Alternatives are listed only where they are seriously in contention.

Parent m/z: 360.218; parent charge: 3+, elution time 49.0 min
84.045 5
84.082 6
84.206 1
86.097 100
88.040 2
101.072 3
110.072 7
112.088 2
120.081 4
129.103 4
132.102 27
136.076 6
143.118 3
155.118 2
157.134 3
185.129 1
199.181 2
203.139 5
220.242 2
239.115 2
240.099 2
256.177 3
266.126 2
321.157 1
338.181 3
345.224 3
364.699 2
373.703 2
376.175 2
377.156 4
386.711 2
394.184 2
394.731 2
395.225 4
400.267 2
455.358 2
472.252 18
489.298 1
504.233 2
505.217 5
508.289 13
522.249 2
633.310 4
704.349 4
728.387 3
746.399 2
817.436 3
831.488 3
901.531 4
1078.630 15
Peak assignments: 132.102 -> y1 +L | 203.139 -> y2 +A | 394.184 -> b3 +QQH | 522.249 -> b4 +Q | 185.129 -> y2-H2O | 239.115 -> b2-H2O | 240.099 -> b2-NH3 | 376.175 -> b3-H2O | 377.156 -> b3-NH3 | 504.233 -> b4-H2O | 505.217 -> b4-NH3 | 633.310 -> b5-NH3 | 746.399 -> b6-NH3 | 373.703 -> b6-NH3++ | 101.072 -> a1 | 1078.630 -> prec | 266.126 -> internal QH | 84.045 -> imm(Q-NH3) | 84.082 -> imm(K-NH3) | 86.097 -> imm(L/I) | 110.072 -> imm(H)
Best candidate: QQHQKIIAL (0.99)
Formula: C48H83N15O13
Bond coverage: 4 of 8
Stretches of unproven order: Q1-H3, K5-I7

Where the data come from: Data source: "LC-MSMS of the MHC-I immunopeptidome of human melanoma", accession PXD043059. The sample originates from Homo sapiens. The sample: extract: MHC class I immunoprecipitated peptides. The peptides under study were measured in the absence of a protease digestion step. The instrument in this experiment was orbitrap.